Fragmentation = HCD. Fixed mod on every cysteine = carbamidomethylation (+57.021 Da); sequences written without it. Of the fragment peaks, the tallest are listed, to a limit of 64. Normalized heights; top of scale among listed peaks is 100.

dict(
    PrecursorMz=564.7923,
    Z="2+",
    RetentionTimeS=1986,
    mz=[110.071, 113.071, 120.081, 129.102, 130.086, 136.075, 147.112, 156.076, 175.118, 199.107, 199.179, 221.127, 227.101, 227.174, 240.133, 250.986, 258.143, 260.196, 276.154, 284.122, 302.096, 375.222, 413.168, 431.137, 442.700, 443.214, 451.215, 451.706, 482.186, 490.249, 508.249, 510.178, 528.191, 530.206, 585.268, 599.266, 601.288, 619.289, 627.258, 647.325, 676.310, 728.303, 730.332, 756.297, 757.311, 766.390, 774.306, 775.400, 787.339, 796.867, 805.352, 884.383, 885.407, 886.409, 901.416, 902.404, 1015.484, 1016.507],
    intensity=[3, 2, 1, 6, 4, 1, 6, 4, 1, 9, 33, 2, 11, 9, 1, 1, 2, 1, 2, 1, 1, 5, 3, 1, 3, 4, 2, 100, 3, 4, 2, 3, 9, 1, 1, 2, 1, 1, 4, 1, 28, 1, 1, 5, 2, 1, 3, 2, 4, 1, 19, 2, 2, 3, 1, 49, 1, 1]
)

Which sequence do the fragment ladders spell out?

The precursor at m/z 564.7923 with charge 2+ has a neutral mass of 1127.570 Da.

Reading from the C-terminal end, the y series starts at water plus a proton (19.018):
y1 147.112: +128.094 = K
y2 276.154: +129.042 = E
y3 375.222: +99.068 = V
y4 490.249: +115.027 = D
y5 619.289: +129.040 = E
y6 676.310: +57.021 = G
y7 805.352: +129.042 = tentatively E
y8 902.404: +97.052 = P
y9 1015.484: +113.080 = L/I
From the last y ion to the intact peptide (MH+): 113.09 = L/I

What the steps support is LLP[129.042]GEDVEK; they leave the rest open. Leu and Ile weigh the same, so both are written L.

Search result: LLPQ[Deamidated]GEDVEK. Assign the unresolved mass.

Gap 129.042 -> Q[Deamidated] (129.043)
Calculated mass 1127.571 Da; observed 1127.570 Da.

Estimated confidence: very high, 99%
Fragment annotation: {"147.11": "y(1)", "276.15": "y(2)", "375.22": "y(3)", "490.25": "y(4)", "619.29": "y(5)", "676.31": "y(6)", "805.35": "y(7)", "902.40": "y(8)", "451.71": "y(8)++", "1015.48": "y(9)", "508.25": "y(9)++", "227.17": "b(2)", "129.10": "y(1)-H2O", "130.09": "y(1)-NH3", "258.14": "y(2)-H2O", "787.34": "y(7)-H2O", "442.70": "y(8)-H2O++", "199.18": "a(2)", "199.11": "internal PQ[Deamidated]-CO", "227.10": "internal PQ[Deamidated]", "284.12": "internal PQ[Deamidated]G", "302.10": "internal GED", "431.14": "internal Q[Deamidated]GED", "528.19": "internal PQ[Deamidated]GED", "627.26": "internal PQ[Deamidated]GEDV"}